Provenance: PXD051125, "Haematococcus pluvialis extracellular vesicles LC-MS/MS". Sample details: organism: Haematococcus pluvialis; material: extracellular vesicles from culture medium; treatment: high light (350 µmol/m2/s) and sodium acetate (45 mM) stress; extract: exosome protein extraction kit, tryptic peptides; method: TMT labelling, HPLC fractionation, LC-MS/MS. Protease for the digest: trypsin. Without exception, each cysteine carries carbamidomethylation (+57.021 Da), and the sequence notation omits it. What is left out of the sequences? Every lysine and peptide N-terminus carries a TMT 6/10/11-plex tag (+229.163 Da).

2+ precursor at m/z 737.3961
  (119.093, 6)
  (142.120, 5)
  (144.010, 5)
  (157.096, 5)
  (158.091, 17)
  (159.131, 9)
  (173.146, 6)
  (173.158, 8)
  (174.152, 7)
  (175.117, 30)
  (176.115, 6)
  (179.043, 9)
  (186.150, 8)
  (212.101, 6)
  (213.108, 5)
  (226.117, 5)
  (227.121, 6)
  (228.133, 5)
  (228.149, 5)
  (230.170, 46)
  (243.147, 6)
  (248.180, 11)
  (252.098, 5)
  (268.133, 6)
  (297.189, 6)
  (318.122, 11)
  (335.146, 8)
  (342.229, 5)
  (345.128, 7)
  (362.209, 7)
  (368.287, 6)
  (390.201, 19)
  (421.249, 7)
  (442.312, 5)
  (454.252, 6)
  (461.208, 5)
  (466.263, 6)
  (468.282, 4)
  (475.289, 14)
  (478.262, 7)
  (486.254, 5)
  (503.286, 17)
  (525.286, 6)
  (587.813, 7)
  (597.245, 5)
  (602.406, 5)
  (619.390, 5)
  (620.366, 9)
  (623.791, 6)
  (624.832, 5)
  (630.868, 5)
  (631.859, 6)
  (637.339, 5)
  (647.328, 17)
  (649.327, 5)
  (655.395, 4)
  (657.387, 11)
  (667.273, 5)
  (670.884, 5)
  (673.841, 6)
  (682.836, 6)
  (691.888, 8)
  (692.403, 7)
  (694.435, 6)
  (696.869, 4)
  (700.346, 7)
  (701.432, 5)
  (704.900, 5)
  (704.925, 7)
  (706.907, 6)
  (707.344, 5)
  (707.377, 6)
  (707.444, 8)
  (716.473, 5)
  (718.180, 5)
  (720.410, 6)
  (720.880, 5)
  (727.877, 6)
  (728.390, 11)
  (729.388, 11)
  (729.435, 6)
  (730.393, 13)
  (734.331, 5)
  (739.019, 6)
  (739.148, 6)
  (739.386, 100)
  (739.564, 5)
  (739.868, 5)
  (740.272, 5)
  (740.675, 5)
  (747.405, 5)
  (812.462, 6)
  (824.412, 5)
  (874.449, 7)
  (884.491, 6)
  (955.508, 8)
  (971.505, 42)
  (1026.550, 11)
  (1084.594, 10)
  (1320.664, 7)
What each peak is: tag ion at 230.170, y9 at 971.505, y1 at 175.117, b1 at 390.201, b2 at 503.286, y1-NH3 at 158.091, y6 at 647.328, a2 at 475.289, y2-NH3 at 318.122, b8 at 1026.550, b4 at 728.390, y10 at 1084.594, b7 at 955.508, y2 at 335.146, y8 at 874.449, a1 at 362.209, b6 at 884.491, int(VGA) at 228.133, y9 2+ at 486.254
Candidate peptides:
#1 CLPQVGAALCR, firm, 99%
Mods: only the fixed ones
Elemental formula: C59[13C]4H109N18[15N]O17S2
Error: -1.2 ppm
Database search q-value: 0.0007
Measured neutral mass: 1472.778 Da
Residues whose order the peaks leave open: none